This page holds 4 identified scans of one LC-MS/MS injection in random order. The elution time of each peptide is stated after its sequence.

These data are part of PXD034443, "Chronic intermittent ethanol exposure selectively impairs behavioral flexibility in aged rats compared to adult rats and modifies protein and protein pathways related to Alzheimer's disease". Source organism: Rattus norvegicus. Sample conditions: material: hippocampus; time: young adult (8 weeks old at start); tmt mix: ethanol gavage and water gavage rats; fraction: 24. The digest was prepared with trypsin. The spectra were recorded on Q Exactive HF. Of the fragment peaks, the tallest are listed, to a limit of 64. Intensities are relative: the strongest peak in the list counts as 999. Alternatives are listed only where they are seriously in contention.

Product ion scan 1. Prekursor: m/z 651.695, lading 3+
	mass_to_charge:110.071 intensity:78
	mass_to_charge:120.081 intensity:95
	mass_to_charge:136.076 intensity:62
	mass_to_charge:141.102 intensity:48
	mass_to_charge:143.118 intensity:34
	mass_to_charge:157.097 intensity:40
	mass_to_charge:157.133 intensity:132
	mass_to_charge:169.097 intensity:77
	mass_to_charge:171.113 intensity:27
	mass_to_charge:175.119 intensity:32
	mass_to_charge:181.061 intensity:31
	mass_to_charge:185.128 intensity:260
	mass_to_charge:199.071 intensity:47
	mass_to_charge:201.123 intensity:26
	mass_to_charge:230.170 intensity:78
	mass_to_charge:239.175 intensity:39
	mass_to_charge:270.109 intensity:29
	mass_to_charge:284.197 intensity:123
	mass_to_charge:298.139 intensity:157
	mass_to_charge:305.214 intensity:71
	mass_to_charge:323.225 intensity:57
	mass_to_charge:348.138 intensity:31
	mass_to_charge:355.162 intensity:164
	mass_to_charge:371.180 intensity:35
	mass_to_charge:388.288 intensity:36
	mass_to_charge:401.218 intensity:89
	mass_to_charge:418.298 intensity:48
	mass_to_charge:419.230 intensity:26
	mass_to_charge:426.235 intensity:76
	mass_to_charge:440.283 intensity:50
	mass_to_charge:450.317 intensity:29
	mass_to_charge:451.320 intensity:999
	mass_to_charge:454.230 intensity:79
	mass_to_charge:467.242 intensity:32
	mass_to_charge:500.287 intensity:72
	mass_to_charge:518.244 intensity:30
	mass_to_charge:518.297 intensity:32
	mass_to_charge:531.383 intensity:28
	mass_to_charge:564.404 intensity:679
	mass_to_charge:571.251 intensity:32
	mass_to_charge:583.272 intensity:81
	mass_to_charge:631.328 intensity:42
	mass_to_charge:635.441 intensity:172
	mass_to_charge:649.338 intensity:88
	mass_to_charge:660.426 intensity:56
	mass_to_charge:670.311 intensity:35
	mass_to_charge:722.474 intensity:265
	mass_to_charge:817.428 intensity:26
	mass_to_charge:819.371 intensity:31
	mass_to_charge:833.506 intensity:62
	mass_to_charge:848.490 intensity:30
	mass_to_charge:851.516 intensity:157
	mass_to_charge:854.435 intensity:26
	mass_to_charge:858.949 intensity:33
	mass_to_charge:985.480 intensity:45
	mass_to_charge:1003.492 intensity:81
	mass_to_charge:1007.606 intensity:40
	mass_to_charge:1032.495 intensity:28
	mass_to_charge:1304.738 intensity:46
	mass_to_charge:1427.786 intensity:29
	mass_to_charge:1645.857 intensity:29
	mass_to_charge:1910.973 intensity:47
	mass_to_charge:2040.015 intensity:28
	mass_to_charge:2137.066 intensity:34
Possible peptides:
* IAVMSFPAEGVESAIK(tmtpro), 0.99
Fragment assignments: 451.320 -> y1, 564.404 -> y2, 722.474 -> y4, 185.128 -> b2, 635.441 -> y3, 355.162 -> internal PAEG, 298.139 -> internal PAE, 851.516 -> y5, 157.133 -> a2, 284.197 -> b3, 120.081 -> F immonium, 649.338 -> b6, 1003.492 -> b10, 583.272 -> internal PAEGVE, 454.230 -> internal PAEGV, 169.097 -> internal PA, 305.214 -> whole tag, 833.506 -> y5-H2O, 141.102 -> internal PA-CO, 1304.738 -> y10, 985.480 -> b10-H2O, 631.328 -> b6-H2O, 1007.606 -> y7, 157.097 -> internal GV, 143.118 -> internal AV-CO, 171.113 -> internal AV, 817.428 -> b8
RT: 82.4 min

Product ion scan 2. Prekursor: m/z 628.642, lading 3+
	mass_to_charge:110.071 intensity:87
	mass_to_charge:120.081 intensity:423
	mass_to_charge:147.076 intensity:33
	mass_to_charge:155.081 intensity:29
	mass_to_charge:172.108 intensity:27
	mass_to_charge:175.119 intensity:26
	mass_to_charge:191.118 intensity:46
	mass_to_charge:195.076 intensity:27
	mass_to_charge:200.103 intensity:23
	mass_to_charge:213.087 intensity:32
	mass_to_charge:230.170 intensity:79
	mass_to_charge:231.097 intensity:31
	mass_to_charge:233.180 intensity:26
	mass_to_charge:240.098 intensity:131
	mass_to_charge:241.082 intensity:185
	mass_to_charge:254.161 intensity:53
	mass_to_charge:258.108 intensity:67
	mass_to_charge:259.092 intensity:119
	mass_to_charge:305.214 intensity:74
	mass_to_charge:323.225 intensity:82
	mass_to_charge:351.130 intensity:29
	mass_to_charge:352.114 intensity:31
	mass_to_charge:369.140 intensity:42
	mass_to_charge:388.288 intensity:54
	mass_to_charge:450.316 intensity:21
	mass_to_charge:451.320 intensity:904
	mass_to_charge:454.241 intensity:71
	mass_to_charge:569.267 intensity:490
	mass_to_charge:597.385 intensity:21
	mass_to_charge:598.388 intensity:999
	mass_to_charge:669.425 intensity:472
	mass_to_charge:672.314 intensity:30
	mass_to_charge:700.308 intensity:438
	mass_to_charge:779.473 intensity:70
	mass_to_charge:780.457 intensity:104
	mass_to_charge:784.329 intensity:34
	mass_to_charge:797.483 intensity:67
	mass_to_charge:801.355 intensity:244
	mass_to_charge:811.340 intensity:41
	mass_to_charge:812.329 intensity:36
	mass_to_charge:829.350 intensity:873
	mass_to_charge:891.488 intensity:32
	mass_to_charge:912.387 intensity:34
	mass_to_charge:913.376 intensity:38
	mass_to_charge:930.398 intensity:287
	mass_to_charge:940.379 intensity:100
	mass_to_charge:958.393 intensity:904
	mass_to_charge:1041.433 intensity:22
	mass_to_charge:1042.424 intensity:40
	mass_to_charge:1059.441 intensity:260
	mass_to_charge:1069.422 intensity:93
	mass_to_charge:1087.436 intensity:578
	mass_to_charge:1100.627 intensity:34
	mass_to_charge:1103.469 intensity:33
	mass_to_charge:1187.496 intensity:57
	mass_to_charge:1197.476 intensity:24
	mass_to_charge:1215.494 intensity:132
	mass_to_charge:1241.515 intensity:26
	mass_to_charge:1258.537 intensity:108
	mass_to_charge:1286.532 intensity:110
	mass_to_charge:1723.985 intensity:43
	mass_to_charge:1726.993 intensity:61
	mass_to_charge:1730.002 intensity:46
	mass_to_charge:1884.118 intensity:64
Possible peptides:
* RPAEDMEEEQAFK(tmtpro), 0.99
Fragment assignments: 598.388 -> y2, 451.320 -> y1, 958.393 -> b8, 829.350 -> b7, 1087.436 -> b9, 569.267 -> b5, 669.425 -> y3, 700.308 -> b6, 120.081 -> F immonium, 930.398 -> a8, 1059.441 -> a9, 801.355 -> a7, 241.082 -> internal EE-H2O, 1215.494 -> b10, 240.098 -> internal EQ-H2O, 259.092 -> internal EE, 1286.532 -> b11, 1258.537 -> a11, 780.457 -> y4-NH3, 940.379 -> b8-H2O, 1069.422 -> b9-H2O, 305.214 -> whole tag, 454.241 -> b4, 779.473 -> y4-H2O, 797.483 -> y4, 258.108 -> internal EQ, 1187.496 -> a10, 254.161 -> b2, 811.340 -> b7-H2O, 812.329 -> b7-NH3, 231.097 -> internal EE-CO, 672.314 -> a6, 172.108 -> internal QA-CO, 1197.476 -> b10-H2O, 200.103 -> internal QA
RT: 35.6 min

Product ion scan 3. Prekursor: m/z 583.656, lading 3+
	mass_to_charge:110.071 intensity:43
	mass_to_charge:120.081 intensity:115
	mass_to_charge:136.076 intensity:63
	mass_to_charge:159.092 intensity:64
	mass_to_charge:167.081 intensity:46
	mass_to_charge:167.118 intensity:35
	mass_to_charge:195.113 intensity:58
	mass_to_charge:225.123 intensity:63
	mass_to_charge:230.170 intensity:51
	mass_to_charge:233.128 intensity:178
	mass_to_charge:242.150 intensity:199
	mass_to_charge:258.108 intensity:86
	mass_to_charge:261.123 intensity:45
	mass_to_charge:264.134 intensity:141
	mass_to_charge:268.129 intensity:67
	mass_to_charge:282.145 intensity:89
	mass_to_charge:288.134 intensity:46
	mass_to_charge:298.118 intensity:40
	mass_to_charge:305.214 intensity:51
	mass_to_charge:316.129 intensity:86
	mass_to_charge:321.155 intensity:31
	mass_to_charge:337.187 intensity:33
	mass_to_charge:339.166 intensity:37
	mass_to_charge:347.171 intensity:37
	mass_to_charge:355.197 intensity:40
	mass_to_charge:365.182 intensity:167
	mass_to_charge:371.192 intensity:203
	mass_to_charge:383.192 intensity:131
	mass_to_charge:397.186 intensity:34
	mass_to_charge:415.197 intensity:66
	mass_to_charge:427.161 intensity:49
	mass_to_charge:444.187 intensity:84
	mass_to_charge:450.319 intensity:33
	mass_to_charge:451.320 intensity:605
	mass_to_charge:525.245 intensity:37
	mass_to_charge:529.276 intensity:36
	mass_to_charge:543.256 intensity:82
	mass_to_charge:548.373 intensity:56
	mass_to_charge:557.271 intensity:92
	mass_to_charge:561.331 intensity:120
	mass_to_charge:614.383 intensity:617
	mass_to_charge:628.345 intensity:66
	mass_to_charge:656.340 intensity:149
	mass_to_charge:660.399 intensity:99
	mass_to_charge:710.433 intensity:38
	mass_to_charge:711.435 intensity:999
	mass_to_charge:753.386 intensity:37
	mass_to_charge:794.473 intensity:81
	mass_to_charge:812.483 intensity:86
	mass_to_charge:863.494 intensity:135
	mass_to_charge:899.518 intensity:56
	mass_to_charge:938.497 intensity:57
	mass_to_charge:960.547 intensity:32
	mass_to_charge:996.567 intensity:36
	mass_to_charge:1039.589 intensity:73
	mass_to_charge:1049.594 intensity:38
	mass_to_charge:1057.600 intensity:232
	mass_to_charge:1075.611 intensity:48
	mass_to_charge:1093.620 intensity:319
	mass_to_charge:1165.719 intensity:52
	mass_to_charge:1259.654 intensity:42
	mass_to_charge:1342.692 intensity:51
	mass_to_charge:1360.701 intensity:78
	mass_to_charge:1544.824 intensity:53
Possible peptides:
* IQEWVPPSTPYK(tmtpro), 0.99
Fragment assignments: 711.435 -> y3, 614.383 -> y2, 451.320 -> y1, 1093.620 -> y7, 371.192 -> b3, 242.150 -> b2, 233.128 -> internal PY-CO, 656.340 -> b5, 264.134 -> internal PPS-H2O, 383.192 -> internal PPST, 557.271 -> b4, 282.145 -> internal PPS, 316.129 -> internal EW, 258.108 -> internal QE, 812.483 -> y4, 444.187 -> internal QEW, 543.256 -> internal QEWV, 794.473 -> y4-H2O, 628.345 -> a5, 415.197 -> internal EWV, 159.092 -> W immonium, 136.076 -> Y immonium, 225.123 -> b2-NH3, 195.113 -> internal PP, 899.518 -> y5, 305.214 -> whole tag, 1075.611 -> y7-H2O, 288.134 -> internal EW-CO, 261.123 -> internal PY, 298.118 -> internal EW-H2O, 753.386 -> b6, 996.567 -> y6, 529.276 -> a4, 167.118 -> internal PP-CO, 397.186 -> internal EWV-H2O
RT: 63.1 min

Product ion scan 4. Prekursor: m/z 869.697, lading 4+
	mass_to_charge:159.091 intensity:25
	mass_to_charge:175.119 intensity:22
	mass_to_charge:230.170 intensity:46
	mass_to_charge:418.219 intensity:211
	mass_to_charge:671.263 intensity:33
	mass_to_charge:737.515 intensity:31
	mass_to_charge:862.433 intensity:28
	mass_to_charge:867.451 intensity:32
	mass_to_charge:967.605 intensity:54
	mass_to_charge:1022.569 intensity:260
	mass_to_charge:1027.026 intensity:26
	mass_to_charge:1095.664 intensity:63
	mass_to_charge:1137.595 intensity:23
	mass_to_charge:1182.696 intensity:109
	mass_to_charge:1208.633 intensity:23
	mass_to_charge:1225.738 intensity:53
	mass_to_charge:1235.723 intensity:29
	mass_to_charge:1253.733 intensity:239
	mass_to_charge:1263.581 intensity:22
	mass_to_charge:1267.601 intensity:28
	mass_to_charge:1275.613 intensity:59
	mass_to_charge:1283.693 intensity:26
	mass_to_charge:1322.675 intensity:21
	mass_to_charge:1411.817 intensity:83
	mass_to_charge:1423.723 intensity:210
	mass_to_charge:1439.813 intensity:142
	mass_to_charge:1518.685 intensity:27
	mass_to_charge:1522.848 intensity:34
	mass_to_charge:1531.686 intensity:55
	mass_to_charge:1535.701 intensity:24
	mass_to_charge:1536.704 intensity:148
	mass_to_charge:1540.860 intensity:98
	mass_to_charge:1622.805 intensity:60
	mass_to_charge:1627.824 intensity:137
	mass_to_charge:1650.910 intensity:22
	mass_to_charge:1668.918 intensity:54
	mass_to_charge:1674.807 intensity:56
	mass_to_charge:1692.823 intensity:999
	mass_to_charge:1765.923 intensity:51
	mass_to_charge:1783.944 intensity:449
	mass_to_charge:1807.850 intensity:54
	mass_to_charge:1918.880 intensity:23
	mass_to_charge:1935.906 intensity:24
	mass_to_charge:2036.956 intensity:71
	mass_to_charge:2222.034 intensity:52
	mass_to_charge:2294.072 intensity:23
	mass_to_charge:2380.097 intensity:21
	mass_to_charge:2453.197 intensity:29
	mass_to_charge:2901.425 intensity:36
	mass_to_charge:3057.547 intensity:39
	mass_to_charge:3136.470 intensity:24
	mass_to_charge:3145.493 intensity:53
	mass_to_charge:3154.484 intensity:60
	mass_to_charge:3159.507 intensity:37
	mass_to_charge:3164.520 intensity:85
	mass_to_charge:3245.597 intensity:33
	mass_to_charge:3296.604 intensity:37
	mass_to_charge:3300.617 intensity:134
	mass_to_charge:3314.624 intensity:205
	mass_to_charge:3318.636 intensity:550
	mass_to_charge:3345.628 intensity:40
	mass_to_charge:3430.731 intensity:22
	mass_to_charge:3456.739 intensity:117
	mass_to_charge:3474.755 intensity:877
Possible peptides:
* (tmtpro)-K(tmtpro)TEQSAWTQDPGDTNAN(deam)GK(tmtpro)DWGR, 0.99
Fragment assignments: 1692.823 -> y13, 1783.944 -> b10, 1022.569 -> y6, 1253.733 -> b6, 418.219 -> y3, 1423.723 -> y10, 1439.813 -> b7, 1182.696 -> b5, 1540.860 -> b8, 1411.817 -> a7, 2036.956 -> y16, 1095.664 -> b4, 1622.805 -> b21++, 1674.807 -> y13-H2O, 967.605 -> b3, 1668.918 -> b9, 1807.850 -> y14, 1225.738 -> a6, 1765.923 -> b10-H2O, 1522.848 -> b8-H2O, 737.515 -> b1, 1235.723 -> b6-H2O, 1027.026 -> b13++, 159.091 -> W immonium, 1935.906 -> y15, 2294.072 -> y18, 1918.880 -> y15-NH3, 1208.633 -> y8, 1137.595 -> y7, 175.119 -> y1, 1650.910 -> b9-H2O, 1322.675 -> y9
RT: 47.7 min